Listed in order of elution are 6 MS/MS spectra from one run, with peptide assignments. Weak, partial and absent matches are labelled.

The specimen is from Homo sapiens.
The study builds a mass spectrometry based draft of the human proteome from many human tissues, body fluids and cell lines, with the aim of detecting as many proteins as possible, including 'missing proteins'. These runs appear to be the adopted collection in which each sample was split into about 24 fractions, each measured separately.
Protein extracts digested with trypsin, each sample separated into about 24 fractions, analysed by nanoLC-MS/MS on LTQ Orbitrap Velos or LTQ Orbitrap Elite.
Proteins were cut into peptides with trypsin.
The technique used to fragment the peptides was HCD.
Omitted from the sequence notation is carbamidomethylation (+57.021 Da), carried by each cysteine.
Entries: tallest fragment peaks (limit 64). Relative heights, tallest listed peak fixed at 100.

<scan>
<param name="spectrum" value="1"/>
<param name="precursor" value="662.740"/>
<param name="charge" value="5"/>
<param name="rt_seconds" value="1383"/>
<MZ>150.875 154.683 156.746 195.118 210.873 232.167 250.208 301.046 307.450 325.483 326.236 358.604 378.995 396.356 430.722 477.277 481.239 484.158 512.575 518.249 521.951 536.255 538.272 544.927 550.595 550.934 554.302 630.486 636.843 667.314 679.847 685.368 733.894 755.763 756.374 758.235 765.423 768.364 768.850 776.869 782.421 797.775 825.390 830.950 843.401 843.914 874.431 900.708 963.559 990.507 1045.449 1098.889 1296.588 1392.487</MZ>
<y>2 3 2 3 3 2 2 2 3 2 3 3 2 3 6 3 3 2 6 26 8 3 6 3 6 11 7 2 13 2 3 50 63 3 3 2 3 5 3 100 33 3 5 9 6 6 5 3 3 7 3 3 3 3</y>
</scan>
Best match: [+42.0106]-GRPQGPPQQGGHQQGPPPPPPGKPQGPPPQGGR - 90%
Neutral mass: 3308.664 Da
Interpreted peaks: b8++ (430.72) | b15+++ (518.25) | y16+++ (521.95) | b5+ (538.27) | b16+++ (550.60) | b16+++ 13C (550.93) | y17+++ (554.30) | y13++ (636.84) | y14++ (685.37) | y15++ (733.89) | b15-NH3++ (768.36) | b15++ (776.87) | y16++ (782.42) | b16++ (825.39) | y17++ (830.95) | b8-NH3+ (843.40) | y10+ (990.51)

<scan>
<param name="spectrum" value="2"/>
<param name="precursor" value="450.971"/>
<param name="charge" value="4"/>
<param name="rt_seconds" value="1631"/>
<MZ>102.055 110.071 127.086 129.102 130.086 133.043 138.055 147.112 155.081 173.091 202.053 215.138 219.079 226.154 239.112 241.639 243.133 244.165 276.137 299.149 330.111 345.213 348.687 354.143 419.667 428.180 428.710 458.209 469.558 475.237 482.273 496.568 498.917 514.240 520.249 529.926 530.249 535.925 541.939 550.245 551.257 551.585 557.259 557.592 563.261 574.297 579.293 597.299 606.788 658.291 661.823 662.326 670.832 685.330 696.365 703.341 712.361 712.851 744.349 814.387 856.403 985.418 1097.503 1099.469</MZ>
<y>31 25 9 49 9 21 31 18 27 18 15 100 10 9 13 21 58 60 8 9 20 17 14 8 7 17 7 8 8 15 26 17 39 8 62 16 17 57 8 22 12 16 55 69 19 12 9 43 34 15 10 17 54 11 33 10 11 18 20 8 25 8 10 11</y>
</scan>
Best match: LEAM[+15.9949]KLNECVDHTPK - 99%
Neutral mass: 1799.855 Da
Interpreted peaks: immonium E (102.06) | immonium H (110.07) | y1-H2O+ (129.10) | y1-NH3+ (130.09) | immonium C(cam) (133.04) | y1+ (147.11) | a2+ (215.14) | int. AM[+15.9949] (219.08) | y2-H2O+ (226.15) | int. HT (239.11) | y4++ (241.64) | b2+ (243.13) | y2+ (244.17) | int. M[+15.9949]K (276.14) | y5++ (299.15) | y3+ (345.21) | y6++ (348.69) | int. DHT (354.14) | y4+ (482.27) | y12+++ (496.57) | y13+++ (520.25) | y9++ (550.25) | y14+++ (563.26) | y5-H2O+ (579.29) | y5+ (597.30) | y10++ (606.79) | y11-H2O++ (661.82) | y11-NH3++ (662.33) | y11++ (670.83) | y6+ (696.37) | y12++ (744.35) | y7+ (856.40) | y9+ (1099.47)

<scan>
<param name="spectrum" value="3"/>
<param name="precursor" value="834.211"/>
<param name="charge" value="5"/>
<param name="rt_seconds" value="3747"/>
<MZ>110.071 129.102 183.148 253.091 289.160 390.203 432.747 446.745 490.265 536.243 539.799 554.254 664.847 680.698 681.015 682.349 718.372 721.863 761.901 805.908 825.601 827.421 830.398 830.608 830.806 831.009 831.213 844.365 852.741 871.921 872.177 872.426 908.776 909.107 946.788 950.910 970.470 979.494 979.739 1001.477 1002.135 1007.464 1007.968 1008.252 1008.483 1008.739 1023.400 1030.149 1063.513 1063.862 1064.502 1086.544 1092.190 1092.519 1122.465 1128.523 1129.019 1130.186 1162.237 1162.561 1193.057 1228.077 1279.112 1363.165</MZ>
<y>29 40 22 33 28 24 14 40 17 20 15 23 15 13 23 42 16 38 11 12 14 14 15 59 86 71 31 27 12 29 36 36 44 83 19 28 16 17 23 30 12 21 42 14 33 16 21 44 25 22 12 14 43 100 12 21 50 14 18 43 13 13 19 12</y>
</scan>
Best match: HDTSLKPISVSYNPATAKEIIN[+0.9840]VGHSFHVNFEDNDNR - 60%; else HDTSLKPISVSYNPATAKEIINVGHSFHVNFEDNDNR picked at isotope +1 - 35%
Neutral mass: 4166.019 Da
Interpreted peaks (first sequence): immonium H (110.07) | b2+ (253.09) | y2+ (289.16) | b7++ (390.20) | b8++ (446.75) | b9++ (490.27) | b5-H2O+ (536.24) | b10++ (539.80) | b5+ (554.25) | b12++ (664.85) | b19+++ (680.70) | b6+ (682.35) | b20+++ (718.37) | b13++ (721.86) | b15++ (805.91) | parent-H2O^5 (830.61) | parent-NH3^5 (830.81) | parent-NH3^5 13C (831.01) | parent-NH3^5 13C2 (831.21) | y14++ (844.37) | y24+++ (909.11) | y26+++ (1001.48) | y17++ (1007.97) | y8+ (1023.40) | y28+++ (1063.51) | y18++ (1064.50) | y29+++ (1092.52) | y9+ (1122.47) | y19++ (1129.02) | y31+++ (1162.56) | y20++ (1193.06) | y22++ (1279.11) | y24++ (1363.17)

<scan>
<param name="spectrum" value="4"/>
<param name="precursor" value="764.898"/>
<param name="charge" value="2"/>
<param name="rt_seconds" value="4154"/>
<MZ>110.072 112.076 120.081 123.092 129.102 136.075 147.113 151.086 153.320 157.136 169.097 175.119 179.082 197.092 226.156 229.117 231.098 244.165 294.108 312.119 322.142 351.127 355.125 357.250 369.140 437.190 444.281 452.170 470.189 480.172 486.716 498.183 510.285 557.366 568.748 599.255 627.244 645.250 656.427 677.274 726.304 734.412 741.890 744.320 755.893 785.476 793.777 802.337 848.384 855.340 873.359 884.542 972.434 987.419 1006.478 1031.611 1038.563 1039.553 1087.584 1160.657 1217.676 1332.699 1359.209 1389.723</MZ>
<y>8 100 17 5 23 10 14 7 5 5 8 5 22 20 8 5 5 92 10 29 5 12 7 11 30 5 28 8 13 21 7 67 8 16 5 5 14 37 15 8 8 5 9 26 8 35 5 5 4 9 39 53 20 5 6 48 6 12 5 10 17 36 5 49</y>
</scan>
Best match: [+42.0106]-PGDGEFVEVISLPK - 99%
Neutral mass: 1527.781 Da
Interpreted peaks: a1+ (112.08) | immonium F (120.08) | y1-H2O+ (129.10) | y1+ (147.11) | a2+ (169.10) | b2-H2O+ (179.08) | b2+ (197.09) | y2-H2O+ (226.16) | int. VE (229.12) | y2+ (244.17) | b3-H2O+ (294.11) | b3+ (312.12) | b4-H2O+ (351.13) | y3+ (357.25) | b4+ (369.14) | y4+ (444.28) | a5+ (470.19) | b5-H2O+ (480.17) | b5+ (498.18) | y5+ (557.37) | b6-H2O+ (627.24) | b6+ (645.25) | y6+ (656.43) | b7-H2O+ (726.30) | b7+ (744.32) | parent-H2O++ (755.89) | y7+ (785.48) | b8+ (873.36) | y8+ (884.54) | b9+ (972.43) | y9+ (1031.61) | y10+ (1160.66) | y11+ (1217.68) | y12+ (1332.70) | y13+ (1389.72)

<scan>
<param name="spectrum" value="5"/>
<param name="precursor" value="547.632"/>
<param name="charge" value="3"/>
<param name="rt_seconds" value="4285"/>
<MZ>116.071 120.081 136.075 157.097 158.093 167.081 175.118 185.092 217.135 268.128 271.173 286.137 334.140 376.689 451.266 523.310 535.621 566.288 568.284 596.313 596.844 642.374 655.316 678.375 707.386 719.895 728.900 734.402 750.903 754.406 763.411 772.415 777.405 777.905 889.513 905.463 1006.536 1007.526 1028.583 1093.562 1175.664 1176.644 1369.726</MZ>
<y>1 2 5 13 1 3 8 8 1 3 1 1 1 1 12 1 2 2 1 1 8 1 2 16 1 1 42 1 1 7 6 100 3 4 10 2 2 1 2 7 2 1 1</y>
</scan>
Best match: PSTYFRPILDYLR - 99%
Neutral mass: 1639.874 Da
Interpreted peaks: immonium F (120.08) | immonium Y (136.08) | a2+ (157.10) | y1-NH3+ (158.09) | b2-H2O+ (167.08) | y1+ (175.12) | b2+ (185.09) | b3-H2O+ (268.13) | y2-NH3+ (271.17) | b3+ (286.14) | b6++ (376.69) | y3+ (451.27) | y8++ (523.31) | y4+ (566.29) | int. TYFR (568.28) | y9++ (596.84) | y10++ (678.38) | y11-H2O++ (719.90) | y11++ (728.90) | y12-H2O++ (763.41) | y12++ (772.42) | y7+ (889.51) | y8-NH3+ (1028.58) | y9-NH3+ (1175.66)

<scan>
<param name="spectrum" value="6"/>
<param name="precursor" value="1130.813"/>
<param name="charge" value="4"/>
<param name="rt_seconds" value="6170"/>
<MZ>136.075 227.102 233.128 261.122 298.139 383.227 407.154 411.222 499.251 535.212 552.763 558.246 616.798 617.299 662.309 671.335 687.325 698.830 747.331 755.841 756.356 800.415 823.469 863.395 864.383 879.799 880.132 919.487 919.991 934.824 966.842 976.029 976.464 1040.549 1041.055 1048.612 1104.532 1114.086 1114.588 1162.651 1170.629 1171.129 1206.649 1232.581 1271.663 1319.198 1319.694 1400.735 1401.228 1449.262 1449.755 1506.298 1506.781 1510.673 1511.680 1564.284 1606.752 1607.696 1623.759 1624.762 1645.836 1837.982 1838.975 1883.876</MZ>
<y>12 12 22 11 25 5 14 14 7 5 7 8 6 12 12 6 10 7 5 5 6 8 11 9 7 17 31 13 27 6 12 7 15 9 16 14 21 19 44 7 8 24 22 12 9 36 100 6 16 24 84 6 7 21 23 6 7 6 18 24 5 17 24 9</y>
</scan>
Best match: SPGSGLYSNLQQYDLPYPEAIFELPFFFHNPKPFFTLAK - 90%
Neutral mass: 4519.223 Da
Interpreted peaks: immonium Y (136.08) | int. PEA (298.14) | int. QYD (407.15) | int. PEAI (411.22) | b6+ (499.25) | int. QQYD (535.21) | b7+ (662.31) | int. PYPEAI (671.34) | y7+ (823.47) | b9+ (863.40) | y22+++ (879.80) | y22+++ 13C (880.13) | y15++ (919.49) | y15++ 13C (919.99) | y16++ (976.03) | b10+ (976.46) | y17++ (1040.55) | y17++ 13C (1041.06) | y9+ (1048.61) | b11+ (1104.53) | y18++ (1114.09) | y18++ 13C (1114.59) | y10+ (1162.65) | y19++ (1170.63) | b12+ (1232.58) | y22++ (1319.20) | y22++ 13C (1319.69) | y23++ (1400.74) | y23++ 13C (1401.23) | y24++ (1449.26) | b14+ (1510.67) | b14+ 13C (1511.68) | b15-NH3+ (1606.75) | b15+ (1623.76) | b15+ 13C (1624.76) | y15+ (1837.98) | y15+ 13C (1838.98) | b17+ (1883.88)